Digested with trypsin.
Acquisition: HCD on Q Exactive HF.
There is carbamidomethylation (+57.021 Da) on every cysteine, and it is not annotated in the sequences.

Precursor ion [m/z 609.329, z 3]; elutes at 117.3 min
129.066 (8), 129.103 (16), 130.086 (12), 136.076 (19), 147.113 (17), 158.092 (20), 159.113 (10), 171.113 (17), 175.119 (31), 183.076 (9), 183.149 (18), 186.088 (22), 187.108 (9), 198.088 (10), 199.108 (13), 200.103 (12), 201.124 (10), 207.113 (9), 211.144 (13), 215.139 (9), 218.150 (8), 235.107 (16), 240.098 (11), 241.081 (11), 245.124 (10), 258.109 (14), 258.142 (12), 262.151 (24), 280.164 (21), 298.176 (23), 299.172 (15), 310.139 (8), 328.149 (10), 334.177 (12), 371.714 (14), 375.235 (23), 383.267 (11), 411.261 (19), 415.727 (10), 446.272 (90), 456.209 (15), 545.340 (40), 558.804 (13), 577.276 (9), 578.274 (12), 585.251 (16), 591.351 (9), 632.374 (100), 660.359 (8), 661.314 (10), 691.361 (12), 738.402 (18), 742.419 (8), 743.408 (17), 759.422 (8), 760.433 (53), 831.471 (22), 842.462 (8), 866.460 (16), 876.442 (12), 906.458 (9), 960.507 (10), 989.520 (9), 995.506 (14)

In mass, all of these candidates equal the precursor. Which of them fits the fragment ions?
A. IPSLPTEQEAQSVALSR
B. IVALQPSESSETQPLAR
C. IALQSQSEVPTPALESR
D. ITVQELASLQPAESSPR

The answer is A.

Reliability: 0.99
Matched peaks: 158.092: y1-NH3; 159.113: internal SV-CO; 171.113: internal VA; 175.119: y1; 183.149: a2; 187.108: internal SV; 199.108: internal PT; 200.103: internal AQ; 201.124: internal SL; 211.144: b2; 240.098: internal EQ-H2O; 245.124: y2-NH3; 258.109: internal EQ; 262.151: y2; 280.164: b3-H2O; 298.176: b3; 310.139: internal PTE-H2O; 328.149: internal PTE; 371.714: y7-H2O 2+; 375.235: y3; 383.267: a4; 411.261: b4; 446.272: y4; 456.209: internal PTEQ; 545.340: y5; 585.251: internal PTEQE; 591.351: b6-H2O; 632.374: y6; 738.402: b7; 742.419: y7-H2O; 743.408: y7-NH3; 760.433: y7; 831.471: y8; 866.460: b8; 960.507: y9; 995.506: b9